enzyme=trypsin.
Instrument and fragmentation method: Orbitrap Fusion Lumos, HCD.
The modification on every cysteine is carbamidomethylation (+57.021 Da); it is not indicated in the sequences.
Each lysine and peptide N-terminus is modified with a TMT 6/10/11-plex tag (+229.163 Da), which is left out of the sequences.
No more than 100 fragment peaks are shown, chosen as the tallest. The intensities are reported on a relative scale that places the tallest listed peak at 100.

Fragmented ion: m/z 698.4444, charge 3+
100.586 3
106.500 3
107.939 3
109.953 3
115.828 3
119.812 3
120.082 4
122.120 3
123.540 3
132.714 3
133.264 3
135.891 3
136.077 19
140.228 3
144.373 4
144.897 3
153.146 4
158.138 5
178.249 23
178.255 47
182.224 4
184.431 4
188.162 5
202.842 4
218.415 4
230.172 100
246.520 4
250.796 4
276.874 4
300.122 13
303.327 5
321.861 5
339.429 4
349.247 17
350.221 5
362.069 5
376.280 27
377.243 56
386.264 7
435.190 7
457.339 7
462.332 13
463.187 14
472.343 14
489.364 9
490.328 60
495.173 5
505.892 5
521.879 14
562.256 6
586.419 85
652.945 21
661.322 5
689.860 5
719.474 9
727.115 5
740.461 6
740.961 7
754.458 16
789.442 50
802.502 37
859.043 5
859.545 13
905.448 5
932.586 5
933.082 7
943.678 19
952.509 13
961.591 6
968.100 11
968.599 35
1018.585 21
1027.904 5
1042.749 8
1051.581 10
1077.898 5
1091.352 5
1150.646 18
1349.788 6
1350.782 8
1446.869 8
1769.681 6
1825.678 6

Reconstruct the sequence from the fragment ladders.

The precursor ion at m/z 698.4444 carries charge 3+, so its neutral mass is 2092.311 Da.

y series | from C-terminus | start H2O + H+ (19.018):
y1 376.280: +357.262 = K(+229.16)
y2 489.364: +113.084 = L/I
y3 586.419: +97.055 = P
y4 943.678: +357.259 = K(+229.16)
y5 1042.749: +99.071 = V
Between the last y ion and the whole peptide (MH+): 1050.57 = a gap, left open

b ladder, starting at 1.007 for a proton, read from the N-terminus:
b1 377.243: +376.236 = F with the terminal +229.16
b2 490.328: +113.085 = L/I
b 789.442: +299.114 = a gap, left open
b 952.509: +163.067 = Y
b 1051.581: +99.072 = V
b 1150.646: +99.065 = V

Together the steps give FL[299.114]YVVKPLK, with each open stretch written as its mass. L = Leu or Ile.

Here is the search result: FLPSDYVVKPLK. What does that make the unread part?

The gap of 299.114 is PSD, calculated 299.112.
Whole peptide: calculated 2092.290 Da, measured 2092.311.

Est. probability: 0.99
Labelled peaks: 376.280: y1+ +K, 489.364: y2+ +L, 586.419: y3+ +P, 943.678: y4+ +K, 472.343: y4++, 1042.749: y5+ +V, 521.879: y5++, 652.945: y7++ +YV, 802.502: y10++ +PSD, 859.043: y11++ +L, 377.243: b1+ +F, 490.328: b2+ +L, 789.442: b5+ +PSD, 952.509: b6+ +Y, 1051.581: b7+ +V, 1150.646: b8+ +V, 754.458: b9++ +K, 349.247: a1+, 462.332: a2+, 300.122: PSD internal, 457.339: VK internal, 463.187: PSDY internal, 562.256: PSDYV internal, 661.322: PSDYVV internal, 719.474: YVVK internal, 120.082: F immonium, 136.077: Y immonium, 230.172: cleaved tag